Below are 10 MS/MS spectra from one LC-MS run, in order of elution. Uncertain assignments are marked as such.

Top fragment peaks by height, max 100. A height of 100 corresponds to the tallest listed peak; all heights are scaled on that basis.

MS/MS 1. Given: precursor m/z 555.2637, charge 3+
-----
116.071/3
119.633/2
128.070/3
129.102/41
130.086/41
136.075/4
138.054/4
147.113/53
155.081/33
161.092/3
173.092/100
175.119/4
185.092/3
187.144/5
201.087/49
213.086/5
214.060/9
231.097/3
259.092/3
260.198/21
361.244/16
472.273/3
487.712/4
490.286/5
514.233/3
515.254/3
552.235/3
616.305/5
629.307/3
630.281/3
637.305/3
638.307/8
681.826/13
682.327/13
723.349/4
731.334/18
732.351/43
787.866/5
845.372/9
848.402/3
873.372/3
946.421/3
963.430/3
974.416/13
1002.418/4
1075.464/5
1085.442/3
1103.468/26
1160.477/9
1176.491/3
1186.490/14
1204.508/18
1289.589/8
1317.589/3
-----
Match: no confident match
Observed mass: 1662.769 Da

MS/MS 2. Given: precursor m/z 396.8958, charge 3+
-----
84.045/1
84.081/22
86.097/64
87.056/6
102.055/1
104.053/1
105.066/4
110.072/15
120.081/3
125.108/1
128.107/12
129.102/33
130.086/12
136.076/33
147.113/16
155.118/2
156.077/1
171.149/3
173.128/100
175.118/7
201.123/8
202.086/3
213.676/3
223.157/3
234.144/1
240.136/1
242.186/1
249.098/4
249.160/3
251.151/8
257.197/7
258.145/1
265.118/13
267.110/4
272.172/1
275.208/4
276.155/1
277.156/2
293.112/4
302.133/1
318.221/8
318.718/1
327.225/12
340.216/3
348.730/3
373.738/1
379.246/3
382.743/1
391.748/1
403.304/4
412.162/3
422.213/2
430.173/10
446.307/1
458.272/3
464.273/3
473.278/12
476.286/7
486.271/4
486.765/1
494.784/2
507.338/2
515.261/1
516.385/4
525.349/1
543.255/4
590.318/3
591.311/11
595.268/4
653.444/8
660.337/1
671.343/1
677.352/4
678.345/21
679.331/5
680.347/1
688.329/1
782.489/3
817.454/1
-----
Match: none found
Observed mass: 1187.666 Da

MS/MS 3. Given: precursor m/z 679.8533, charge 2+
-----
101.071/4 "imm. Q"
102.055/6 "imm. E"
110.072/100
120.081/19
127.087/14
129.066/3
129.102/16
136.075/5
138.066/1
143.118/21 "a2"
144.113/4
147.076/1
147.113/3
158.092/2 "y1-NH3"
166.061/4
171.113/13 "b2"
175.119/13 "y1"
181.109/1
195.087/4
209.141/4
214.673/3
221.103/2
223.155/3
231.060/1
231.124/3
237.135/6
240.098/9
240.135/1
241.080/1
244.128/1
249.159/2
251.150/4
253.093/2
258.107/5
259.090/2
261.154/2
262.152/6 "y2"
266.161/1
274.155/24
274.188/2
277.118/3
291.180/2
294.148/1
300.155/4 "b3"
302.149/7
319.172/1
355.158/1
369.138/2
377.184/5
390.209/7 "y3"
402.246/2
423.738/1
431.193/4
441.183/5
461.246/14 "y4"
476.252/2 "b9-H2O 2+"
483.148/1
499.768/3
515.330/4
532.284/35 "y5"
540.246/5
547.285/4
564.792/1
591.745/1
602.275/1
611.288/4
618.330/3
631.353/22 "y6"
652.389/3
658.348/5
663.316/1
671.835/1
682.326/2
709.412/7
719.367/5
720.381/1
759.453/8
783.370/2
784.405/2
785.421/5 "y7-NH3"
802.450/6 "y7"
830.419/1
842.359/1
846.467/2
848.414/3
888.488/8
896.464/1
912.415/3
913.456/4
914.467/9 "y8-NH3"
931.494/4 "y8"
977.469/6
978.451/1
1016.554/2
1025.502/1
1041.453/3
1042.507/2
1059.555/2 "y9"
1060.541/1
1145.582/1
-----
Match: GLEQEK(carb)VAAQSR
Confidence: probable, 90%
Formula: C55H95N19O21
Share of listed intensity explained: 31%
Observed mass: 1357.692 Da

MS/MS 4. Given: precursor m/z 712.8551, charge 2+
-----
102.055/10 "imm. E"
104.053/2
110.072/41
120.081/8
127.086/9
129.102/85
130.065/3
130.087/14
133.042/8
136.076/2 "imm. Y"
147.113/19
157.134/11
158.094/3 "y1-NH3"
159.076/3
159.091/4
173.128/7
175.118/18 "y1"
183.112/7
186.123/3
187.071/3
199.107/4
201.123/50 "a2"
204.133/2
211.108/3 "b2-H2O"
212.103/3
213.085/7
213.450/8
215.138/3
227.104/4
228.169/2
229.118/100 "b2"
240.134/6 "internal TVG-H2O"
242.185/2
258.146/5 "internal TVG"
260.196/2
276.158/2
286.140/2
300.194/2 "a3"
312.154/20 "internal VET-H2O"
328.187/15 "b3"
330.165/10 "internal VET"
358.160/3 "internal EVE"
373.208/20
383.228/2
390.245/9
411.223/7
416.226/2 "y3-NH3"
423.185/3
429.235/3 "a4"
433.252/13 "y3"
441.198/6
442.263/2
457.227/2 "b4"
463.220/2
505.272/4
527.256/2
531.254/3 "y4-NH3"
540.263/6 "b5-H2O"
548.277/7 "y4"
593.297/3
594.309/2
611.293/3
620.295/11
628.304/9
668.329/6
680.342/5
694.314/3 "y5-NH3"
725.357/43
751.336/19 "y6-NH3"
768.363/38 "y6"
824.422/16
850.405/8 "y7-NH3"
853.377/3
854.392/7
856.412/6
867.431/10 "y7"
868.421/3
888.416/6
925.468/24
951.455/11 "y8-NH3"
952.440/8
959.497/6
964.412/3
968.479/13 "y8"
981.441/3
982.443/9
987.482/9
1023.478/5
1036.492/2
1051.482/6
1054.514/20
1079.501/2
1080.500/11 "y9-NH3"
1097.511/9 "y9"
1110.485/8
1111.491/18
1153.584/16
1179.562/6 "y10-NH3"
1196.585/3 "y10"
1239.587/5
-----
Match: VEVETVGYDSK(carb)R
Confidence: likely, 75%
Observed mass: 1423.696 Da

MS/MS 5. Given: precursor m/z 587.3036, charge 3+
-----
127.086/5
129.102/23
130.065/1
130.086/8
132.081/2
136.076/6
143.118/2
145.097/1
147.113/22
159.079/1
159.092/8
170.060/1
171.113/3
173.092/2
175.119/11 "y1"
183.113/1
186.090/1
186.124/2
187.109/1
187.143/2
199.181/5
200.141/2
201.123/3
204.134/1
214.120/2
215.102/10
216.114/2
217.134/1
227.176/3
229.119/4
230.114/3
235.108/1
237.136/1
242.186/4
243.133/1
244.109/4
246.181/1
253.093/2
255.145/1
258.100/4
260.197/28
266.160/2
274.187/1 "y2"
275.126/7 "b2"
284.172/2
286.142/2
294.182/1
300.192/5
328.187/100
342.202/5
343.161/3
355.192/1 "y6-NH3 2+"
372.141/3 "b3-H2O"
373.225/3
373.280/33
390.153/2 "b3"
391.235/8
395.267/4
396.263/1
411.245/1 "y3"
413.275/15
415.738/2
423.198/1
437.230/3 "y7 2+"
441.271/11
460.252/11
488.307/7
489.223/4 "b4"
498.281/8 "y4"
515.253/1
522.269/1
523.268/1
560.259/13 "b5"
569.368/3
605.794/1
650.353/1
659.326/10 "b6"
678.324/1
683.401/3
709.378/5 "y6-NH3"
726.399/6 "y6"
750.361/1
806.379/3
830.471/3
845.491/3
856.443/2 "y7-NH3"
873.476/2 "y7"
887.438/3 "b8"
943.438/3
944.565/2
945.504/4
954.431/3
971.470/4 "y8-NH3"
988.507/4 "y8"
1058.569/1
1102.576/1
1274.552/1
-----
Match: HHDVAVLDFGK(carb)SHVR
Confidence: probable, 90%
Formula: C77H118N26O22
Share of listed intensity explained: 17%
Observed mass: 1758.889 Da

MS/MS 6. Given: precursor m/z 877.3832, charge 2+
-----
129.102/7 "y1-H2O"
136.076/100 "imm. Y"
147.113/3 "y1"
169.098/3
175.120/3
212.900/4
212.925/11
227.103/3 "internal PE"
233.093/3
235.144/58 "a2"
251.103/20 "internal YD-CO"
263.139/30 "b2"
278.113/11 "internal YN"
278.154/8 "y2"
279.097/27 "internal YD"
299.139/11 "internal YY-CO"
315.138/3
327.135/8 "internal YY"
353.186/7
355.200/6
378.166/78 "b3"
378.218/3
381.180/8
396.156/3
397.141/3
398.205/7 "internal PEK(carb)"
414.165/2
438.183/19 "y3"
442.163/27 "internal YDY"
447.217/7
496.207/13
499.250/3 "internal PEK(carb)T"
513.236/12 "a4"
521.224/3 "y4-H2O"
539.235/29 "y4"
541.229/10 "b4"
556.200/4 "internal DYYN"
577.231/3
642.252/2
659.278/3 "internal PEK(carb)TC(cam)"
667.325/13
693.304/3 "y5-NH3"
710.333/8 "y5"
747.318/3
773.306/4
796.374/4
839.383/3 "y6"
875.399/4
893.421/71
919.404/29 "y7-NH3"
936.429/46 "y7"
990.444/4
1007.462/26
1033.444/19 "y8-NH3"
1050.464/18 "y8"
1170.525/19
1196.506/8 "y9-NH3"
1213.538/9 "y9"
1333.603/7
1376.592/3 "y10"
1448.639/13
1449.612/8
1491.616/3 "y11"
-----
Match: VYDYYNPEK(carb)TC(cam)MK
Confidence: probable, 90%
Formula: C77H112N18O25S2
Share of listed intensity explained: 71%
Observed mass: 1752.752 Da

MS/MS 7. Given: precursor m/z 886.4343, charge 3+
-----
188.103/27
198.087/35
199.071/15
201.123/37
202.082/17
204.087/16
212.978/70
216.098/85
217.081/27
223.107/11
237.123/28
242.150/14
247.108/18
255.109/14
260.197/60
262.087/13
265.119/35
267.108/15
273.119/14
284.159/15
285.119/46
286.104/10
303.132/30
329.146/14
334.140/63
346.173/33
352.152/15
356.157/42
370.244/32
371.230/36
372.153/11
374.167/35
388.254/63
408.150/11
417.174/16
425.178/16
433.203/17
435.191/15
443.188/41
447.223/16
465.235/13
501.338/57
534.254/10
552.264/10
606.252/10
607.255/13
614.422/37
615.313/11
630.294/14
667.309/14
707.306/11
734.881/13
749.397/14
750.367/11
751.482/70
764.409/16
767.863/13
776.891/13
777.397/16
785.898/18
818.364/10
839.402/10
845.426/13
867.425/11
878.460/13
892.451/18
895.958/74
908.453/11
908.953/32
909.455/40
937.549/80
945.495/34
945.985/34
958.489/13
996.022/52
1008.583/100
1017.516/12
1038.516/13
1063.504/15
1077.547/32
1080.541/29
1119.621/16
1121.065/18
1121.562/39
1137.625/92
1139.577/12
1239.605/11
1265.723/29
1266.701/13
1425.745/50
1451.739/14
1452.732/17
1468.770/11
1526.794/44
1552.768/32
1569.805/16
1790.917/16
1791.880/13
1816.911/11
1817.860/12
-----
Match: not identified
Observed mass: 2656.281 Da

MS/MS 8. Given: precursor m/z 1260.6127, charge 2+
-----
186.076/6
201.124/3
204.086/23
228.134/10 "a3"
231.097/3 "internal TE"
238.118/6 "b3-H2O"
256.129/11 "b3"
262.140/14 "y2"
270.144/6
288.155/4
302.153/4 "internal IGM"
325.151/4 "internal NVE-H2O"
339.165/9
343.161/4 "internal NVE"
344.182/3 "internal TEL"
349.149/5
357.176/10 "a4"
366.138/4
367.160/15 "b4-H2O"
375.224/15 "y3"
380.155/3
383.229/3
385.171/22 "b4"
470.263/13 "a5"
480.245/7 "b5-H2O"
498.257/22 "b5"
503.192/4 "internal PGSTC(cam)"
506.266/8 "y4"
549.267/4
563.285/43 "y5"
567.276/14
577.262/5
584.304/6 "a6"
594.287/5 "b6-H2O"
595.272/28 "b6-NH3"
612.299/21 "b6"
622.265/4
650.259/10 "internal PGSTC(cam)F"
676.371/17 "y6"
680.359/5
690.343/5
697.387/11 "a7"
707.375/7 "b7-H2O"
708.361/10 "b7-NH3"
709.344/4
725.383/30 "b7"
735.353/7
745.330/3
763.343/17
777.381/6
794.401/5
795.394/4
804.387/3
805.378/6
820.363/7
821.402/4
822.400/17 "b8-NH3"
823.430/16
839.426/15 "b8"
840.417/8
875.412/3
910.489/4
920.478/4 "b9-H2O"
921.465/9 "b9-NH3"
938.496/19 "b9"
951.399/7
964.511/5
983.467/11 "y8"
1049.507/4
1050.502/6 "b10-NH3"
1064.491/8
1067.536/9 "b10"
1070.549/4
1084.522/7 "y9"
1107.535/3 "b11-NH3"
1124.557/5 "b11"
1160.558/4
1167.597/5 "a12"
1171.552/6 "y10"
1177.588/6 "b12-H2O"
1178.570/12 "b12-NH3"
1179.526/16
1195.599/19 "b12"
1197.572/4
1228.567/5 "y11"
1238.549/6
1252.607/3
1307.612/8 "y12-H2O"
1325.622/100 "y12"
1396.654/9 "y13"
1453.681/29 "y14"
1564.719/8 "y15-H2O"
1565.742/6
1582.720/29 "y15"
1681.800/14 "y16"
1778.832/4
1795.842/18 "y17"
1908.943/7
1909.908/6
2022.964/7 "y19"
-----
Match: PGTELNLNVEGAPGSTC(cam)FIGMLDK
Confidence: confident, 99%
Formula: C108H174N28O37S2
Share of listed intensity explained: 72%
Observed mass: 2519.211 Da

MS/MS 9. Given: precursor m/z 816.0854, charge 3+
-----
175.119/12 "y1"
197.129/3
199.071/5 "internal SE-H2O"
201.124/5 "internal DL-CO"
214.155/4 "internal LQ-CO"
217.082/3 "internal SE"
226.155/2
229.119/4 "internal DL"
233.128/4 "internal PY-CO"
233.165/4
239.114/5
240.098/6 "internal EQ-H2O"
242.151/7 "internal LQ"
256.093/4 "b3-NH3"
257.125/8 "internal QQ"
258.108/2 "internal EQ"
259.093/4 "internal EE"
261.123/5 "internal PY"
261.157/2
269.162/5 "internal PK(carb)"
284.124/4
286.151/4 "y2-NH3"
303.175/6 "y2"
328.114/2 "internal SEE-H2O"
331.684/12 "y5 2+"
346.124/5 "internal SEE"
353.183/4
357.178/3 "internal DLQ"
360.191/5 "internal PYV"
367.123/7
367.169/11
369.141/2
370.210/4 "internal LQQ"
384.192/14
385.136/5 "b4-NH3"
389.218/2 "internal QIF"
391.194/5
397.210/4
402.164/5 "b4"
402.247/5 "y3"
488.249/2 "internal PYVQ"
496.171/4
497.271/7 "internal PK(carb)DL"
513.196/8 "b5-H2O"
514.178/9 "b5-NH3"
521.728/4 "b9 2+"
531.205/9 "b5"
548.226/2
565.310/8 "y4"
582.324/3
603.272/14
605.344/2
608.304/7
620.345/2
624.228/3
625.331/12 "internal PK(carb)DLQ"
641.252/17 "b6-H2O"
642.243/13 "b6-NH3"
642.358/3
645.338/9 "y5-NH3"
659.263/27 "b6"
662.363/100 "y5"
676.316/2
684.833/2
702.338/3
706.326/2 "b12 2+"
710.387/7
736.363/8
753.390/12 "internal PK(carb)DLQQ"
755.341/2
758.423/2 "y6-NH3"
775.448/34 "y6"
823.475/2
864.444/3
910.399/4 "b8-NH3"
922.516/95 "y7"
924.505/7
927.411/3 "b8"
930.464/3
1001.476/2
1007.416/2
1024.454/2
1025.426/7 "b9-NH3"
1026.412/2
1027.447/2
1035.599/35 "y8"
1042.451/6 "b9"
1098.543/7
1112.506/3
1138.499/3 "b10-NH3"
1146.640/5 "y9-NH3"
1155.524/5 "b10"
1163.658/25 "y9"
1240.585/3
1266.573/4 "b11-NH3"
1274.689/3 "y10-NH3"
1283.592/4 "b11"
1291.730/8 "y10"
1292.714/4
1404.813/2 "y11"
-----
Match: QGSEEQPK(carb)DLQQIFLPYVQR
Confidence: probable, 90%
Formula: C108H168N30O35
Share of listed intensity explained: 79%
Observed mass: 2445.234 Da

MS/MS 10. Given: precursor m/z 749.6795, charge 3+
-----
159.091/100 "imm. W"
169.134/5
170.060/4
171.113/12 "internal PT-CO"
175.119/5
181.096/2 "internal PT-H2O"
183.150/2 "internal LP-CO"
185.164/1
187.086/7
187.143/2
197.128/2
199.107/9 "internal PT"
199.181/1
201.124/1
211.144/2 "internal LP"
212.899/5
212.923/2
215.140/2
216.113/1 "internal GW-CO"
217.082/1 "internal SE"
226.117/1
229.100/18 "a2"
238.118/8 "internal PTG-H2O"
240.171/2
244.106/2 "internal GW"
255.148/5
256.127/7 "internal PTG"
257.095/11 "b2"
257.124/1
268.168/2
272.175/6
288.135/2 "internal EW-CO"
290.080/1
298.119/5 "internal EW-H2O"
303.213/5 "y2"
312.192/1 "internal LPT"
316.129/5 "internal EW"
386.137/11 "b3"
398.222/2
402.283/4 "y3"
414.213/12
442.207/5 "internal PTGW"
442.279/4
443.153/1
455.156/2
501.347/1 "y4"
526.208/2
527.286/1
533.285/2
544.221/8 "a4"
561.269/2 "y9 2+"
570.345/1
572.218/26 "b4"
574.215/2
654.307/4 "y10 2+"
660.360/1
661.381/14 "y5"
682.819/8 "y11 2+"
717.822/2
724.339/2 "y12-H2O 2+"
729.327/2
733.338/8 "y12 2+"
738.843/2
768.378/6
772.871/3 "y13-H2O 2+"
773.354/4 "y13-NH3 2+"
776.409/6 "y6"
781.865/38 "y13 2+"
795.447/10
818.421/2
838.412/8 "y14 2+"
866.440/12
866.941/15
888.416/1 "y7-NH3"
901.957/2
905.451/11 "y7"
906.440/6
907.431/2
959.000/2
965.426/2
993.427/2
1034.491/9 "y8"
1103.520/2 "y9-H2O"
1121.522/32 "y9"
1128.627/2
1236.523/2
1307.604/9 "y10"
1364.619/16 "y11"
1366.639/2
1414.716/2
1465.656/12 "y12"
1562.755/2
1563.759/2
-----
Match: C(pyrocam)LEWLPTGWSEEDC(cam)VVRK
Confidence: likely, 75%
Observed mass: 2246.017 Da

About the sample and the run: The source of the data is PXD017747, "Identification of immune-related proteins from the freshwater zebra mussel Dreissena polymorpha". The biological material was derived from Dreissena polymorpha. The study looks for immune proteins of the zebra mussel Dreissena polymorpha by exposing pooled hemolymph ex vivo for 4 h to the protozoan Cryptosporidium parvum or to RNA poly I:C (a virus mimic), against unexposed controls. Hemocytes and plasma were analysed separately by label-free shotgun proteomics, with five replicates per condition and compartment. The digesting enzyme was trypsin. The mass spectrometer was Q Exactive HF.